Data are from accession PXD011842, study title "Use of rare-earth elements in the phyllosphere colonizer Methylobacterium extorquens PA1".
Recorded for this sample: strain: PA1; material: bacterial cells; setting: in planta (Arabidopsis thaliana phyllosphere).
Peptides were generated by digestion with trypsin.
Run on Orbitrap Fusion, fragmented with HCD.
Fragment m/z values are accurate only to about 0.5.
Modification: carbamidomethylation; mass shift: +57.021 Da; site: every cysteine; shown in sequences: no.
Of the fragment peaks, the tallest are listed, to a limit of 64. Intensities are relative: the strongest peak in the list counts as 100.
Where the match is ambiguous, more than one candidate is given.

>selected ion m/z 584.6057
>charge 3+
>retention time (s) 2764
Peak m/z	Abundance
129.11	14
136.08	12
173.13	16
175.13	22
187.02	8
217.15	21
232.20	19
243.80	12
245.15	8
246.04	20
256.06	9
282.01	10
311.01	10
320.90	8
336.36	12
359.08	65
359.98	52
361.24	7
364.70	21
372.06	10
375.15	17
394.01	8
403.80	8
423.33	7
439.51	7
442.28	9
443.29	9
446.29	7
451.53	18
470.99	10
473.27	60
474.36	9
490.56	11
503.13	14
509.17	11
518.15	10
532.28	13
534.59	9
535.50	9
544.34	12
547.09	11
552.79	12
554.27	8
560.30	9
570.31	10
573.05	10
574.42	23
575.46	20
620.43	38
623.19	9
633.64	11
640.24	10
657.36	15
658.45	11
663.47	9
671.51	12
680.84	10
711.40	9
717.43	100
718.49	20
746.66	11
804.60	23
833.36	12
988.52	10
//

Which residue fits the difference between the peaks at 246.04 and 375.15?
gap=129.11; residue=glutamate (E); residue mass=129.04

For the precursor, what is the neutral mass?
Take the m/z, subtract 1.00728, multiply what remains by 3, and you get 1750.795 Da.

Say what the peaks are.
{"y1": 175.13, "y2": 232.20, "y4": 473.27, "y5": 620.43, "y6": 717.43, "y6^2": 359.08, "y7": 804.60, "b2": 246.04, "b3": 375.15, "b4": 503.13, "b5": 574.42, "b8": 833.36, "b10^2": 518.15, "b12^2": 640.24, "b6-H2O": 657.36, "y4 13C": 474.36, "y6 13C": 718.49}

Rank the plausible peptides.
MNEQATASDSPFIQGR
Reliability: firm

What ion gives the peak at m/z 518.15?
Assignment for m/z 518.15: b10^2, i.e. the first 10 residues (MNEQATASDS), charge 2+.

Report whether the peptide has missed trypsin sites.
Missed cleavages: none.